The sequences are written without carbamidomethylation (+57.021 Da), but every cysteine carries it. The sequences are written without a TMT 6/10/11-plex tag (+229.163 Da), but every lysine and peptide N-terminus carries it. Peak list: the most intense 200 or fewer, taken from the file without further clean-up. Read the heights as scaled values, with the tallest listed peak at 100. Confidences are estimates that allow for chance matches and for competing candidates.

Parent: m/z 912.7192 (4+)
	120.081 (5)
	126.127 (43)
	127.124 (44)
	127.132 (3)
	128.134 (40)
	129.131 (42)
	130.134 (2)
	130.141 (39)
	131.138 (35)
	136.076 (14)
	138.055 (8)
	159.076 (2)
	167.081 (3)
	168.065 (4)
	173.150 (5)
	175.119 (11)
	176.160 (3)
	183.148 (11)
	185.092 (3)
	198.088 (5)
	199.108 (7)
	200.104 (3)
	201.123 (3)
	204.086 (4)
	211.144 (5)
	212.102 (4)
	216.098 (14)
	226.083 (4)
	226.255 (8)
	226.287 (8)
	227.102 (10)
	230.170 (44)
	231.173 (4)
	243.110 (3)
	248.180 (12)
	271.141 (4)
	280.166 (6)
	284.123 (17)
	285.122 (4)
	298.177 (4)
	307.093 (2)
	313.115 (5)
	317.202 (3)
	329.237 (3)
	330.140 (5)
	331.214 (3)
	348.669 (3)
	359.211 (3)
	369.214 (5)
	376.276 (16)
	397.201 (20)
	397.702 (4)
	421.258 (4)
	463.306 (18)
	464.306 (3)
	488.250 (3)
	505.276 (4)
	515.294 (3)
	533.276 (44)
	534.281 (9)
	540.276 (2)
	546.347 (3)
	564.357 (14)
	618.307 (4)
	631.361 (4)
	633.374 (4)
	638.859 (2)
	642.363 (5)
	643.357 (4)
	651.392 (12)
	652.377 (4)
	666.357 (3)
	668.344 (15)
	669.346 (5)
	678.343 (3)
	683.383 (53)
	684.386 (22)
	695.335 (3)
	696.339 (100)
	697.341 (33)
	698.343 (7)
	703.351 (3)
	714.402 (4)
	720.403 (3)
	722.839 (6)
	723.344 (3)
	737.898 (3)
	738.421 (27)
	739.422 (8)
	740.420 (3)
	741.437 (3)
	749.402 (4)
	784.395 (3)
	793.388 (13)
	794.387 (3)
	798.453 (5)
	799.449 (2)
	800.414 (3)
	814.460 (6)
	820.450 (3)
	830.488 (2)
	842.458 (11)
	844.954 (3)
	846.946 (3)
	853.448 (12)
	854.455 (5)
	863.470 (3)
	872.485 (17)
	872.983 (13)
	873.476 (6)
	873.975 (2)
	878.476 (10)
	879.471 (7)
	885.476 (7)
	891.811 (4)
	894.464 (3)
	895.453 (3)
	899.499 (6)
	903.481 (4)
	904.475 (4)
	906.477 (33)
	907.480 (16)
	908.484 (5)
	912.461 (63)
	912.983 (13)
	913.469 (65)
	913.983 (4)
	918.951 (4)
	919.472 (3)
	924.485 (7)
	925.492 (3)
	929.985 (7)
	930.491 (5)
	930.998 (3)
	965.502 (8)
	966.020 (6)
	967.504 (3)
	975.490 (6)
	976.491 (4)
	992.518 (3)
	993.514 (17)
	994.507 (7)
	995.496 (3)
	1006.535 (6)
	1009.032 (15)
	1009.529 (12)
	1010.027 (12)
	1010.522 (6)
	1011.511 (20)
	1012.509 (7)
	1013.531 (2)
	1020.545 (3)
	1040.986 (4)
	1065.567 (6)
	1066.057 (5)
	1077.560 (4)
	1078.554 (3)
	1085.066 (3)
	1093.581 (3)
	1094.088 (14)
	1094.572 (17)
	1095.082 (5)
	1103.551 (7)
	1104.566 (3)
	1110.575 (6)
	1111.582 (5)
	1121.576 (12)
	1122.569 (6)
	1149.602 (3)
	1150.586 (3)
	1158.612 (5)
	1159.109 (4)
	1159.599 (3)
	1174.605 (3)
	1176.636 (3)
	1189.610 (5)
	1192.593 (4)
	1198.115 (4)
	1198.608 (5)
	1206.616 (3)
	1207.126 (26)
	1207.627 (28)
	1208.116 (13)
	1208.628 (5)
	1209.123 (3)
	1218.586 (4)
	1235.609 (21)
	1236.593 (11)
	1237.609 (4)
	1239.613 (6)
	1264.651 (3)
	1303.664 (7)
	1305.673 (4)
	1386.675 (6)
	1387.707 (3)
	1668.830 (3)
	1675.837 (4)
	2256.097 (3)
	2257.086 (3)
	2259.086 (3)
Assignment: SSEYPISQNPEGLSADKFEVSADSSTSK, near certain, 99%
Modified residues: only the fixed ones
Formula: C149[13C]12H254N35[15N]3O57
Calculated mass: 3646.8459 Da
Bonds covered: 26 of 27
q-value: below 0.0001
Protein: Breast cancer type 1 susceptibility protein (BRCA1, P38398)
Location: 1460-1487
Species: Homo sapiens
Measured neutral mass: 3646.848 Da
Fragment annotation:
120.081	imm. F
126.127	reporter ion
127.124	reporter ion
127.132	reporter ion
128.134	reporter ion
129.131	reporter ion
130.134	reporter ion
130.141	reporter ion
131.138	reporter ion
136.076	imm. Y
159.076	internal SA
183.148	internal PI-28
198.088	internal SQ-18
199.108	internal PE-28
201.123	internal IS
211.144	internal PI
212.102	internal NP
216.098	internal SQ
227.102	internal PE
230.170	whole tag
231.173	whole tag+i
243.110	internal QN
280.166	internal PIS-18
284.123	internal PEG
298.177	internal PIS
317.202	b1
330.140	internal SQN
376.276	y1
463.306	y2
464.306	y2+i
505.276	a3
533.276	b3
534.281	b3+i
540.276	internal PISQN
546.347	y3-18
564.357	y3
631.361	internal SADK
633.374	y4-18
651.392	y4
668.344	a4
669.346	a4+i
696.339	b4
697.341	b4+i
698.343	b4+2i
720.403	y5-18
738.421	y5
739.422	y5+i
740.420	y5+2i
749.402	internal DKFE
793.388	b5
794.387	b5+i
853.448	y6
854.455	y6+i
863.470	y12-18(2+)
872.485	y12(2+)
872.983	y12(2+)+i
878.476	a6
906.477	b6
907.480	b6+i
908.484	b6+2i
924.485	y7
925.492	y7+i
929.985	y13(2+)
930.491	y13(2+)+i
930.998	y13(2+)+2i
965.502	y14(2+)
975.490	b7-18
976.491	b7-18+i
993.514	b7
1009.032	y15(2+)
1009.529	y15(2+)+i
1010.027	y15(2+)+2i
1010.522	y15(2+)+3i
1011.511	y8
1012.509	y8+i
1065.567	y16(2+)
1085.066	y17-18(2+)
1094.088	y17(2+)
1103.551	b8-18
1110.575	y9
1111.582	y9+i
1121.576	b8
1149.602	y18-18(2+)
1158.612	y18(2+)
1159.109	y18(2+)+i
1198.115	y19-18(2+)
1198.608	y19-18(2+)+i
1207.126	y19(2+)
1207.627	y19(2+)+i
1218.586	b9-17
1235.609	b9
1239.613	y10
1386.675	y11

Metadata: Organism(s): Homo sapiens. Sample conditions: strain: SaOS-2; material: osteosarcoma cells; tmt mix: MST4 overexpression and empty vector control, three replicates each. Enzyme used for proteolysis: trypsin. The mass spectrometer used was Orbitrap Fusion, with HCD as the fragmentation method.